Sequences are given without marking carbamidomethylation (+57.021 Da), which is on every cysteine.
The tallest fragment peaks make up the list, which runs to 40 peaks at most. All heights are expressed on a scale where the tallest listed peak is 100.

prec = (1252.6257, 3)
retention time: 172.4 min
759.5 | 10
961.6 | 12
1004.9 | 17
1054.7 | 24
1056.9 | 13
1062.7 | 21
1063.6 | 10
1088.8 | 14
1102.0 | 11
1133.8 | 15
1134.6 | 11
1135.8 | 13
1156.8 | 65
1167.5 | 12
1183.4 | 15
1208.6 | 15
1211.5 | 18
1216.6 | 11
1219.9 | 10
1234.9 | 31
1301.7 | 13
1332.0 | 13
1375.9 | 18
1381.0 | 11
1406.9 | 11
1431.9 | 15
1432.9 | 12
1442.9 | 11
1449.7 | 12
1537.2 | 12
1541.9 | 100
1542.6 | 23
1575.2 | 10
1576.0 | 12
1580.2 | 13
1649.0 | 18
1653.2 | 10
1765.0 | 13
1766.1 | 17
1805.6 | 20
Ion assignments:
1406.9  y25++
1208.6  b10
1449.7  b12
1004.9  b18++
1054.7  b19++
1183.4  b21++
1805.6  b32++
1062.7  b9-H2O
1649.0  y29++ or y14
What it could be:
1. FAQLLEEIK(+8)QQLNSTADAVQEQDQQLSNNFGLQ - probable
Mods: a heavy SILAC label on K9
Theoretical neutral mass: 3754.8530 Da
Precursor mass error: +0.6 ppm
Share of listed intensity explained: 21%
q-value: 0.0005
Observed mass: 3754.855 Da
Order taken from the database: F1-I8, K9-Q10, Q11-L12, N13-A18, Q20-E21, Q22-L32

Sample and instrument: Source species: Staphylococcus aureus subsp. aureus str. Newman. Protease: trypsin. MS2 fragmentation method: CID. The fragment scans are low resolution (about ±0.5 m/z).